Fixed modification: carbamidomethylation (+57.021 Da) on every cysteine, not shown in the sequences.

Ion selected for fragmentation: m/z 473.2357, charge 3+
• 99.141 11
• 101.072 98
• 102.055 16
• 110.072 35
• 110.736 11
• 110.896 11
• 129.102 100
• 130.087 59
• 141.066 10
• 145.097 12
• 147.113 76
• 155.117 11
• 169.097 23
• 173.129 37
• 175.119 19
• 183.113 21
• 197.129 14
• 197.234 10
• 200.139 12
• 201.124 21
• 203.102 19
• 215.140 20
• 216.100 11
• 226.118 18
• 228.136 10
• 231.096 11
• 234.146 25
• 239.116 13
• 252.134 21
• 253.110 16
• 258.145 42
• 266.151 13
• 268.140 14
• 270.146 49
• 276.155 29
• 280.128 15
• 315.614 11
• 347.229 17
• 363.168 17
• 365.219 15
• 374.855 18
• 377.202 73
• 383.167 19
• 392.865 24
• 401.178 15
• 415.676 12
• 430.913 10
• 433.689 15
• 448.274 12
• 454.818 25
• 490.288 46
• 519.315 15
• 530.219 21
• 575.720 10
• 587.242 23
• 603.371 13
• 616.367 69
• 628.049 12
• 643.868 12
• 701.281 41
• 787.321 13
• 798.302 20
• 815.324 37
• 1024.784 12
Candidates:
- ERDEGNNLLTEK (confidence 99%)
Mass error: +0.6 ppm
Explained intensity: 41%
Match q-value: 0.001
Protein match: SPARC (Sparc, P16975)
Residues: 178-189
Specificity: one end was not made by the enzyme
Residues the ladder does not order: E1-D3
Assignments:
* 102.055 = a1
* 129.102 = y1-H2O
* 130.087 = y1-NH3
* 147.113 = y1
* 258.145 = y2-H2O
* 268.140 = b2-H2O
* 276.155 = y2
* 377.202 = y3
* 383.167 = b3-H2O
* 401.178 = b3
* 490.288 = y4
* 530.219 = b4
* 587.242 = b5
* 603.371 = y5
* 701.281 = b6
* 798.302 = b7-NH3
* 815.324 = b7

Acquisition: Sample organism: Rattus rattus. Sample details: material: limb bone; extract: acid-insoluble guanidine hydrochloride extract. Digest: trypsin. The instrument in this experiment was Q Exactive HF.